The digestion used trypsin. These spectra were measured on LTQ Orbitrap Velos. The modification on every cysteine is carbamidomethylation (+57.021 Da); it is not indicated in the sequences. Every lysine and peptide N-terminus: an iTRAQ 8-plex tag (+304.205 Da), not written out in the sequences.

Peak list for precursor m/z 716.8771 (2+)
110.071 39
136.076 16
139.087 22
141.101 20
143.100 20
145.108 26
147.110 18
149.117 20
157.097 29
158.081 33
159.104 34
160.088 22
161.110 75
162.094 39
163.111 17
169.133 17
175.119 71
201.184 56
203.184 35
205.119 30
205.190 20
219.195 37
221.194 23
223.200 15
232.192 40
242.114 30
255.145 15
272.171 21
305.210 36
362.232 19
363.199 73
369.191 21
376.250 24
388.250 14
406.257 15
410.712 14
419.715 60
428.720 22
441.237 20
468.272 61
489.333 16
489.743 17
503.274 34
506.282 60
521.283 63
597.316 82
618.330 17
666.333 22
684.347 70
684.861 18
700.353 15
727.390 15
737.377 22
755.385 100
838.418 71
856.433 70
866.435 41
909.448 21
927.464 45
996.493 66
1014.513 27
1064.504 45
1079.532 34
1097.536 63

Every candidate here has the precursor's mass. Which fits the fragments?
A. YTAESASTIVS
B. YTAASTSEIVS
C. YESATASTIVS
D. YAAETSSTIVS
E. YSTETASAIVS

C
A count of matched b and y ions gives 6 for A, 2 for B, 9 for C, 5 for D and 2 for E.

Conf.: 99%
Matched peaks: y2+ at 205.12, y5+ at 506.28, b1+ at 468.27, b2+ at 597.32, b3+ at 684.35, b4+ at 755.39, b5+ at 856.43, b6+ at 927.46, b7+ at 1014.51, b3-H2O+ at 666.33, b4-H2O+ at 737.38, b5-H2O+ at 838.42, b6-H2O+ at 909.45, b7-H2O+ at 996.49, b8-H2O+ at 1097.54, a4+ at 727.39, Y immonium at 136.08, intact tag at 305.21